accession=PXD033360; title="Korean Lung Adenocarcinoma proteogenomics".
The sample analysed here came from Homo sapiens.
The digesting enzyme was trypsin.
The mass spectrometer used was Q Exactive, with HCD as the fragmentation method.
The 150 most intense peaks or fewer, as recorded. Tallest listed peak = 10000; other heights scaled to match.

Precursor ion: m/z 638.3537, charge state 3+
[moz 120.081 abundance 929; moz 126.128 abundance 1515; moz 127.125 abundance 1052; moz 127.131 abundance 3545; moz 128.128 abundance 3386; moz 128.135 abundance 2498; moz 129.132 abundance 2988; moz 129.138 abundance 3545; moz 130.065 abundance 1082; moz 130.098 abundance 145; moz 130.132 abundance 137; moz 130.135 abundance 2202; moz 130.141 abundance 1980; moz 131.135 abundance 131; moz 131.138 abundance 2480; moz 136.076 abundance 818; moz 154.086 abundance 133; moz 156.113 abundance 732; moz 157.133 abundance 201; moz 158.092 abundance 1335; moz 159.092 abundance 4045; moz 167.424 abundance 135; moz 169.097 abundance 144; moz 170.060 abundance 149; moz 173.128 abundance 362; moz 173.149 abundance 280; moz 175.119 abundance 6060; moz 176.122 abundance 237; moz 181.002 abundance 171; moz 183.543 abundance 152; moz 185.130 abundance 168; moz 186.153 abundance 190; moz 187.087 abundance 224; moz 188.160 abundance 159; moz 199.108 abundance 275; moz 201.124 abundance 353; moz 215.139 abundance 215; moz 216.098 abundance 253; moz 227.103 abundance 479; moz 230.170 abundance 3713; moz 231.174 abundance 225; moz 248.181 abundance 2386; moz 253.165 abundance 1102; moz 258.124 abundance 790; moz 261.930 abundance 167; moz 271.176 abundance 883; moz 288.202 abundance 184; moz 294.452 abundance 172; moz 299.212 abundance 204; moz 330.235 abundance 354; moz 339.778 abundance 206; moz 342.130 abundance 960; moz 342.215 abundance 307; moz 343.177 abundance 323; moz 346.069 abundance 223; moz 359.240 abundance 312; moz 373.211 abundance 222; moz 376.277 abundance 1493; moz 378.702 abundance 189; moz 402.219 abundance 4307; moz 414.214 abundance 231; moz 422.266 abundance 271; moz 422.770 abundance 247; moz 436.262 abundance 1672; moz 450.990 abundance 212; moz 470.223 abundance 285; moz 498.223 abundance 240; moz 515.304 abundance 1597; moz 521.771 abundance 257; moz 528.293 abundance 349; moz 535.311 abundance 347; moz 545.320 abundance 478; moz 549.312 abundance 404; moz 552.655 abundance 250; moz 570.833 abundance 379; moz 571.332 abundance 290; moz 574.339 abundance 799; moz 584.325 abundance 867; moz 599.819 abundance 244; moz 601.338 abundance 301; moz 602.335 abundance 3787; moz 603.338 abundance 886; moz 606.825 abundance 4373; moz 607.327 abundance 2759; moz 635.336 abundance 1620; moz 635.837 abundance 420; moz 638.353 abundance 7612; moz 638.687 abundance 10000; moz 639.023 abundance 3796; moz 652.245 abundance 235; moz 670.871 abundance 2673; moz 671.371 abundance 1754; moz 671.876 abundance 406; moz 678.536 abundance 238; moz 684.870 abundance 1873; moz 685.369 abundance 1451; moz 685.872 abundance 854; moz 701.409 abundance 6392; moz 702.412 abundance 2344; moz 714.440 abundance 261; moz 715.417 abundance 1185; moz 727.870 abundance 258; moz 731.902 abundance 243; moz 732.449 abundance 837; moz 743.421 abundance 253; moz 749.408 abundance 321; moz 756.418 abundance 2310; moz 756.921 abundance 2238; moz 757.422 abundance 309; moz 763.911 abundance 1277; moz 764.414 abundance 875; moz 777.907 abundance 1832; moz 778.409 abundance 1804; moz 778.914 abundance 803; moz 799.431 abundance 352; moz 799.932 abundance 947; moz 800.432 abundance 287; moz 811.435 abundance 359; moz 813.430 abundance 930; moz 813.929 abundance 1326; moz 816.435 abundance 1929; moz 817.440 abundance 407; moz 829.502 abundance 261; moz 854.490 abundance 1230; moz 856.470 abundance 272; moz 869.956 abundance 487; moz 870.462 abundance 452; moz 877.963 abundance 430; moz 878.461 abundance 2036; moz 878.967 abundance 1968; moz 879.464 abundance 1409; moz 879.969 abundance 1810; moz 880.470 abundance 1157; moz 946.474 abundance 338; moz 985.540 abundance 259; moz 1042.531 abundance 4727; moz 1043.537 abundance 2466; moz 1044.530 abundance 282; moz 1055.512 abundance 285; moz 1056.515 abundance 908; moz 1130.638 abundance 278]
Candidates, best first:
1. (+229.16)-GDLSLRPEDGVWALR | 0.99
Formula: C82[13C]4H138N23[15N]O25
Explained intensity: 77%
Protein: Tripartite motif-containing protein 26 (TRIM26, Q12899)
Neutral mass: 1912.039 Da
Order not shown by the fragments: P7-E8
Marked peaks:
126.128	reporter
127.125	reporter
127.131	reporter
128.128	reporter
128.135	reporter
129.132	reporter
129.138	reporter
130.132	reporter
130.135	reporter
130.141	reporter
131.135	reporter
131.138	reporter
157.133	AL-CO internal
158.092	y1-NH3
159.092	W immonium
173.128	LS-CO internal
175.119	y1
176.122	y1 M+1
185.130	AL internal
199.108	PE-CO internal
201.124	LS internal
227.103	PE internal
230.170	intact tag
231.174	intact tag M+1
258.124	WA internal
271.176	y2-NH3
288.202	y2
342.130	PED internal
342.215	y3-NH3
343.177	GVW internal
359.240	y3
402.219	b2
414.214	GVWA internal
436.262	b6 2+
498.223	PEDGV internal
515.304	b3
521.771	y9 2+
528.293	y4-NH3
545.320	y4
549.312	b8 2+
574.339	a4
584.325	b4-H2O
599.819	y10 2+
602.335	b4
603.338	b4 M+1
606.825	b9 2+
607.327	b9 2+ M+1
635.336	b10 2+
635.837	b10 2+ M+1
638.353	parent 3+
638.687	parent 3+ M+1
639.023	parent 3+ M+2
684.870	b11 2+
685.369	b11 2+ M+1
685.872	b11 2+ M+2
701.409	y6
702.412	y6 M+1
715.417	b5
756.418	y13 2+
756.921	y13 2+ M+1
757.422	y13 2+ M+2
777.907	b12 2+
778.409	b12 2+ M+1
778.914	b12 2+ M+2
813.430	b13 2+
813.929	y14 2+
816.435	y7
817.440	y7 M+1
854.490	b6-NH3
1042.531	y9
1043.537	y9 M+1